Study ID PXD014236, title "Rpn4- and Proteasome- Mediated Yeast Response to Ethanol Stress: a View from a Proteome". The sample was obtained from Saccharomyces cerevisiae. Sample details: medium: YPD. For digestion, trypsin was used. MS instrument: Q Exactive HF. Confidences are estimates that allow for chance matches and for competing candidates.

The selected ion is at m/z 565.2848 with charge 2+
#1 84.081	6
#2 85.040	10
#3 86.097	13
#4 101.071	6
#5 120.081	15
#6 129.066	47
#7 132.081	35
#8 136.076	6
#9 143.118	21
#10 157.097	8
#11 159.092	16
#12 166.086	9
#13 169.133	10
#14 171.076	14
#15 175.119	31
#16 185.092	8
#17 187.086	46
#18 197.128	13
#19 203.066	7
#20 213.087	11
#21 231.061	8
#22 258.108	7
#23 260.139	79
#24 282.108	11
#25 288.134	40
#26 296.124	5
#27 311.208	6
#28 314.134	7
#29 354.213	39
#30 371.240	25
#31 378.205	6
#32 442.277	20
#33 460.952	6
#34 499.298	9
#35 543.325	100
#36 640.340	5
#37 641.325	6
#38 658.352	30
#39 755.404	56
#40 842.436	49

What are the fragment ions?
- y1 +R, 175.119
- y3 +PV, 371.240
- y4 +A, 442.277
- y5 +T, 543.325
- y6 +D, 658.352
- y7 +P, 755.404
- y7++, 378.205
- y8 +S, 842.436
- b2 +TW, 288.134
- y3-NH3, 354.213
- y6-H2O, 640.340
- y6-NH3, 641.325
- a2, 260.139
- int. SP-CO, 157.097
- int. PV-CO, 169.133
- int. SP, 185.092
- int. PV, 197.128
- int. PD, 213.087
- int. PDT-H2O, 296.124
- int. PDT, 314.134
- immonium W, 159.092

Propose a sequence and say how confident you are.
- TWSPDTAPVR, probability 99%